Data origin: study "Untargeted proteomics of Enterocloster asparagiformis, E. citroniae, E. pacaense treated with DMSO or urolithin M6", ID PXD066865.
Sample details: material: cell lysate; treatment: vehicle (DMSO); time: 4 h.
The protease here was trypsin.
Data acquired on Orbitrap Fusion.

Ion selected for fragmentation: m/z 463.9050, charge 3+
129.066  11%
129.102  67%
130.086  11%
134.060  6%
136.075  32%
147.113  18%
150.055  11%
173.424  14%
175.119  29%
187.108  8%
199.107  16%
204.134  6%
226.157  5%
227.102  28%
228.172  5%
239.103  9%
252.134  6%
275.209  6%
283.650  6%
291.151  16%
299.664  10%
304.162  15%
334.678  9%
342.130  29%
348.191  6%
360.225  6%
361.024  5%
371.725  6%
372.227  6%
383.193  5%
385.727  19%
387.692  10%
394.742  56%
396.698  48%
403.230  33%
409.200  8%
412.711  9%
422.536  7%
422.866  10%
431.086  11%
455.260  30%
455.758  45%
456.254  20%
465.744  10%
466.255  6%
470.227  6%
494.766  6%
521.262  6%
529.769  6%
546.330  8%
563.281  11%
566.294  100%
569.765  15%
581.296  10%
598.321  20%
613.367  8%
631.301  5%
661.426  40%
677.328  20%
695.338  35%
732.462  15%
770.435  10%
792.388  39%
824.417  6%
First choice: KKPEDPEYVER
Estimated probability: 99%
PTMs: none
Formula: C61H96N16O21
Calculated mass: 1388.6936 Da
Explained intensity: 55%
Bond coverage: 8 of 10
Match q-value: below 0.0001
From protein: Lysine--tRNA ligase (lysS, A0ABV1D6N3)
Species: Enterocloster hominis
Residues the ladder does not order: P3-D5
Assigned peaks: {"b2++": 129.102, "imm(Y)": 136.075, "y1": 175.119, "PE-CO internal": 199.107, "KP internal": 226.157, "PE internal": 227.102, "y4++": 283.650, "b5-NH3++": 291.151, "b5++": 299.664, "y2": 304.162, "PED internal": 342.130, "b6++": 348.191, "y6-H2O++": 387.692, "y6++": 396.698, "y3": 403.230, "b7++": 412.711, "KPED internal": 470.227, "y4": 566.294, "b5-NH3": 581.296, "b5": 598.321, "y10++": 631.301, "y5-H2O": 677.328, "y5": 695.338, "y6": 792.388, "b7": 824.417}